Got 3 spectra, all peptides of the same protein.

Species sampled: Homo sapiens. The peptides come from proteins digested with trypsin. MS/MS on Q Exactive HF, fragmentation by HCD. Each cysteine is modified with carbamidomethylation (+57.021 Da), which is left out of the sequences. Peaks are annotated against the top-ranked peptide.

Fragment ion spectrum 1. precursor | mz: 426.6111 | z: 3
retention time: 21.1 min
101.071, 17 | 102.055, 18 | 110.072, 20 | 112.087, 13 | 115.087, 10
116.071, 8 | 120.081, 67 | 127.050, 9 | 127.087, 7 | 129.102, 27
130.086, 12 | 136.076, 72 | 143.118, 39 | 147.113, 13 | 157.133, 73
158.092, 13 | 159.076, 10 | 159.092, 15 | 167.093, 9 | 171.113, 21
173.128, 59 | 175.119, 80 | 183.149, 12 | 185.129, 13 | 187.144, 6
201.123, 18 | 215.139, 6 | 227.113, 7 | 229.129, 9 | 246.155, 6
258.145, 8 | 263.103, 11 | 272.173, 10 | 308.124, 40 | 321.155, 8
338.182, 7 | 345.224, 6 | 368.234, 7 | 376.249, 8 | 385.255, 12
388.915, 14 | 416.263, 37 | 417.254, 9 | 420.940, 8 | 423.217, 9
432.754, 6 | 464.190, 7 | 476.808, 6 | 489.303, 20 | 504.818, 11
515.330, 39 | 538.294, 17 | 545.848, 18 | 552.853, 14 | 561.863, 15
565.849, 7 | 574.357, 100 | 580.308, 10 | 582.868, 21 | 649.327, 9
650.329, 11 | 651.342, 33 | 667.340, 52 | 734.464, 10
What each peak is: 175.119 is y(1), 385.255 is y(3), 376.249 is y(6)²⁺, 582.868 is y(10)²⁺, 388.915 is y(10)³⁺, 171.113 is b(2), 158.092 is y(1)-NH3, 734.464 is y(6)-NH3, 489.303 is y(8)-NH3²⁺, 545.848 is y(9)-NH3²⁺, 574.357 is y(10)-NH3²⁺, 143.118 is a(2), 258.145 is int GLS, 112.087 is Imm-R-NH3
Assignment: LGLSRPLRPLR [98%]

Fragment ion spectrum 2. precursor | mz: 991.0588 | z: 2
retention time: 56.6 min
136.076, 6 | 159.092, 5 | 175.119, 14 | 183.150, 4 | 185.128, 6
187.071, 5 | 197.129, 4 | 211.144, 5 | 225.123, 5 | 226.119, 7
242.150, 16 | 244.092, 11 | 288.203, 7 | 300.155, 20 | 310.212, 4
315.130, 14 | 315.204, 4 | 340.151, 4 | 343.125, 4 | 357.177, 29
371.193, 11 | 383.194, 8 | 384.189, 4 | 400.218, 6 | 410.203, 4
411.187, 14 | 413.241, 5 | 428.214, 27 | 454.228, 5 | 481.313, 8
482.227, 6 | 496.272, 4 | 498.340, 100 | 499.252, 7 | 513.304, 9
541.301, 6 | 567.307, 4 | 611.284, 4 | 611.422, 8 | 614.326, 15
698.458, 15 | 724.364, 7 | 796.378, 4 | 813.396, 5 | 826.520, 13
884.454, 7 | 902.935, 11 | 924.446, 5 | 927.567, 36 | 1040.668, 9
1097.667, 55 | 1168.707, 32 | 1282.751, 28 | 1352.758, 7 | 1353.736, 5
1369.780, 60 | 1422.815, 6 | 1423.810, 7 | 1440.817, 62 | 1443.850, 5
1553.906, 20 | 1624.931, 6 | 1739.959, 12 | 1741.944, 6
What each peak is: 175.119 is y(1), 288.203 is y(2), 498.340 is y(4), 611.422 is y(5), 698.458 is y(6), 826.520 is y(7), 927.567 is y(8), 1097.667 is y(10), 1168.707 is y(11), 1282.751 is y(12), 1369.780 is y(13), 1440.817 is y(14), 1553.906 is y(15), 1624.931 is y(16), 1739.959 is y(17), 242.150 is b(2), 357.177 is b(3), 428.214 is b(4), 541.301 is b(5), 884.454 is b(9), 481.313 is y(4)-NH3, 1352.758 is y(13)-NH3, 1422.815 is y(14)-H2O, 225.123 is b(2)-NH3, 340.151 is b(3)-NH3, 410.203 is b(4)-H2O, 411.187 is b(4)-NH3, 796.378 is b(8)-NH3, 924.446 is b(10)-NH3, 400.218 is a(4), 513.304 is a(5), 183.150 is int IP-CO, 185.128 is int AL, 187.071 is int DA, 211.144 is int IP, 244.092 is int QD, 300.155 is int DAL, 315.130 is int QDA, 371.193 is int DALA, 1423.810 is y(14)-H2O isotope
Assignment: LQDALASNAGLTQSIPILR [99%]

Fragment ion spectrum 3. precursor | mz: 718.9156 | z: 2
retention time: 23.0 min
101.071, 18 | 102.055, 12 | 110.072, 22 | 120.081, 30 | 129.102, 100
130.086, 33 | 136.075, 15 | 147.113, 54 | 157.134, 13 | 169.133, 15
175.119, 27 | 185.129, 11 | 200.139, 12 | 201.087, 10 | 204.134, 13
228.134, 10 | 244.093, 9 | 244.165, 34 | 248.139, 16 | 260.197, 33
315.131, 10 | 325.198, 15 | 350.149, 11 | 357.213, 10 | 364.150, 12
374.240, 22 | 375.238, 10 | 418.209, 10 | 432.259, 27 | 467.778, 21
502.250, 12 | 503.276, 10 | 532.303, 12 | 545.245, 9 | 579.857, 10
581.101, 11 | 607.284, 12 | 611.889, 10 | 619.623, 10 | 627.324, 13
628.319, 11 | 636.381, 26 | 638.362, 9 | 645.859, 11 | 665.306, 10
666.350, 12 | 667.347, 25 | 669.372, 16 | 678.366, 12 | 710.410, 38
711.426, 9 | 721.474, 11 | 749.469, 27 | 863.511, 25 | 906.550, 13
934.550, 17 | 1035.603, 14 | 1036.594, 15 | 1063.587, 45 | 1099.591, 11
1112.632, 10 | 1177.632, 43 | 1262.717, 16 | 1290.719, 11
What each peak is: 147.113 is y(1), 260.197 is y(2), 374.240 is y(3), 503.276 is y(4), 1112.632 is y(10), 325.198 is b(3), 636.381 is b(6), 749.469 is b(7), 375.238 is b(7)²⁺, 863.511 is b(8), 432.259 is b(8)²⁺, 934.550 is b(9), 467.778 is b(9)²⁺, 1063.587 is b(10), 532.303 is b(10)²⁺, 1177.632 is b(11), 1290.719 is b(12), 645.859 is b(12)²⁺, 129.102 is y(1)-H2O, 130.086 is y(1)-NH3, 357.213 is y(3)-NH3, 721.474 is a(7), 906.550 is a(9), 1262.717 is a(12), 710.410 is precursor-NH3²⁺, 200.139 is int IN-CO, 201.087 is int AE, 228.134 is int IN, 244.093 is int EN, 315.131 is int NAE, 102.055 is Imm-E
Assignment: APRPTIINAENLK [99%]

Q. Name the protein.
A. Protein PRRC2B (PRRC2B, Q5JSZ5).